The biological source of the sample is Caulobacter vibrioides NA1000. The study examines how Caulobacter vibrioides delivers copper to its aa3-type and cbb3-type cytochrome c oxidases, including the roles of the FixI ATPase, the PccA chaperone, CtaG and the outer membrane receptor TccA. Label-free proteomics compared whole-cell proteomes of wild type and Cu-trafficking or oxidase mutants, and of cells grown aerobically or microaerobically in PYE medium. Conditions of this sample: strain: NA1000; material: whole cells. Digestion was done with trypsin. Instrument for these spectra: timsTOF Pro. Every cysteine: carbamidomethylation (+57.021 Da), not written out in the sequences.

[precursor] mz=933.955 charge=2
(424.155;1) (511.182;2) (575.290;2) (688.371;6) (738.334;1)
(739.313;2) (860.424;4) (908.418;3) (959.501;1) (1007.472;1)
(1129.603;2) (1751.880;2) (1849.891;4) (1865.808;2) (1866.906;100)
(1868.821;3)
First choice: DGNHSGGLGLVGDIGGTNAR (high, 90%)
Mods: none
Theoretical neutral mass: 1865.8980 Da
Share of listed intensity explained: 90%
Protein: Glucokinase (glk, B8GXA8)
Residues: 2-21
Protein's organism: Caulobacter vibrioides
Precursor neutral mass: 1865.895 Da
Annotated peaks:
- 575.29: y6
- 688.37: y7
- 860.42: y9
- 959.50: y10
- 1129.60: y12
- 1751.88: y19
- 424.16: b4
- 511.18: b5
- 908.42: b10
- 1007.47: b11
- 1866.91: p